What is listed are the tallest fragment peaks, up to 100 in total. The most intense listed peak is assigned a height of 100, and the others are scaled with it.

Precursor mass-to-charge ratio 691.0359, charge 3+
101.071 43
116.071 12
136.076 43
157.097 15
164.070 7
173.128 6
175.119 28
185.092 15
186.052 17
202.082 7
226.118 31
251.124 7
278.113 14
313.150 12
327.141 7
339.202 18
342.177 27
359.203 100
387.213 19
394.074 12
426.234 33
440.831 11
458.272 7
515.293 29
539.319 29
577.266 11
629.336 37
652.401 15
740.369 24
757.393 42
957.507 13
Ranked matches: {"SPQLLIYNANSLQNGVPSR": 0.99}
Monoisotopic mass: 2070.0858 Da; Order not shown by the fragments: S1-P2, Y7-N10, S11-L12, P17-S18
Fragment assignments:
mz,ion
175.119,y1
359.203,y3
458.272,y4
515.293,y5
629.336,y6
757.393,y7
957.507,y9
185.092,b2
313.150,b3
426.234,b4
539.319,b5
652.401,b6
342.177,y3-NH3
740.369,y7-NH3
157.097,a2
202.082,int. NS
226.118,int. PQ
278.113,int. YN
339.202,int. PQL
101.071,imm. Q
136.076,imm. Y

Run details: The specimen is from Rattus norvegicus. Sample details: method: nanoLC-MS/MS, data-dependent acquisition, label-free. Cleaved with trypsin.